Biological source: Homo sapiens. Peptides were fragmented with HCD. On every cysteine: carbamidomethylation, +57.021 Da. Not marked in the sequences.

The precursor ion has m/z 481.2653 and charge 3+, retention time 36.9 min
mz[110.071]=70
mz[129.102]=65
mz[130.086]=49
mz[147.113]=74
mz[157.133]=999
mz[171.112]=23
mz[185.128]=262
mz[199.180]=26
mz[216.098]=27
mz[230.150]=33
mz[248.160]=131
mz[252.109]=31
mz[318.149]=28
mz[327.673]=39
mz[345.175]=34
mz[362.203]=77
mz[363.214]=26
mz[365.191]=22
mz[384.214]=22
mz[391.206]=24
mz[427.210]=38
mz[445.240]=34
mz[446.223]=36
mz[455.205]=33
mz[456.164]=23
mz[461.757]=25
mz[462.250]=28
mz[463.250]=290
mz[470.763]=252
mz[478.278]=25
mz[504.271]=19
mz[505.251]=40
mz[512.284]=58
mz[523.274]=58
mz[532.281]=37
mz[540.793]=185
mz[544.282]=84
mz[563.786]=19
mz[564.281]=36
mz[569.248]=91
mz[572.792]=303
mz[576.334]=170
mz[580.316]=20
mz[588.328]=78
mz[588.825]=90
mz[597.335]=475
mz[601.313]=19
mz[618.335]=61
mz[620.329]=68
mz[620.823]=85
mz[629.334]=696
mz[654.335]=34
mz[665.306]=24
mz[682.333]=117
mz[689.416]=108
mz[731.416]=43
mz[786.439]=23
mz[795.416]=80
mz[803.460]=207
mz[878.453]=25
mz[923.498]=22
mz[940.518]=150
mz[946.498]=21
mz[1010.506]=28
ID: AILGM[Oxidation]HNLITNTK
Probability correct: 99%
Modifications: oxidation on M5 | Formula: C62H108N18O19S | Theoretical neutral mass: 1440.7759 Da | Explained intensity: 84% | Order not fixed by the main ion series: A1-I2
Identified fragments:
mz[110.071]=70 <Imm-H>
mz[129.102]=65 <y(1)-H2O>
mz[130.086]=49 <y(1)-NH3>
mz[147.113]=74 <y(1)>
mz[157.133]=999 <a(2)>
mz[171.112]=23 <int LG>
mz[185.128]=262 <b(2)>
mz[199.180]=26 <?>
mz[216.098]=27 <int TN>
mz[230.150]=33 <y(2)-H2O>
mz[248.160]=131 <y(2)>
mz[252.109]=31 <int HN>
mz[318.149]=28 <int LGM[Oxidation]>
mz[327.673]=39 <?>
mz[345.175]=34 <y(3)-NH3>
mz[362.203]=77 <y(3)>
mz[363.214]=26 <?>
mz[365.191]=22 <int HNL>
mz[384.214]=22 <?>
mz[391.206]=24 <?>
mz[427.210]=38 <?>
mz[445.240]=34 <y(4)-H2O>
mz[446.223]=36 <y(4)-NH3>
mz[455.205]=33 <int LGM[Oxidation]H>
mz[456.164]=23 <int GM[Oxidation]HN>
mz[461.757]=25 <y(8)-H2O++>
mz[462.250]=28 <y(8)-NH3++>
mz[463.250]=290 <y(4)>
mz[470.763]=252 <y(8)++>
mz[478.278]=25 <int HNLI>
mz[504.271]=19 <?>
mz[505.251]=40 <?>
mz[512.284]=58 <y(9)-CH4SO++>
mz[523.274]=58 <?>
mz[532.281]=37 <b(10)-NH3++>
mz[540.793]=185 <b(10)++>
mz[544.282]=84 <y(9)++>
mz[563.786]=19 <y(10)-H2O++>
mz[564.281]=36 <y(10)-NH3++>
mz[569.248]=91 <?>
mz[572.792]=303 <y(10)++>
mz[576.334]=170 <y(5)>
mz[580.316]=20 <?>
mz[588.328]=78 <?>
mz[588.825]=90 <?>
mz[597.335]=475 <y(11)-CH4SO++>
mz[601.313]=19 <?>
mz[618.335]=61 <?>
mz[620.329]=68 <y(11)-H2O++>
mz[620.823]=85 <y(11)-NH3++>
mz[629.334]=696 <y(11)++>
mz[654.335]=34 <?>
mz[665.306]=24 <?>
mz[682.333]=117 <?>
mz[689.416]=108 <y(6)>
mz[731.416]=43 <?>
mz[786.439]=23 <y(7)-NH3>
mz[795.416]=80 <?>
mz[803.460]=207 <y(7)>
mz[878.453]=25 <?>
mz[923.498]=22 <y(8)-NH3>
mz[940.518]=150 <y(8)>
mz[946.498]=21 <?>
mz[1010.506]=28 <?>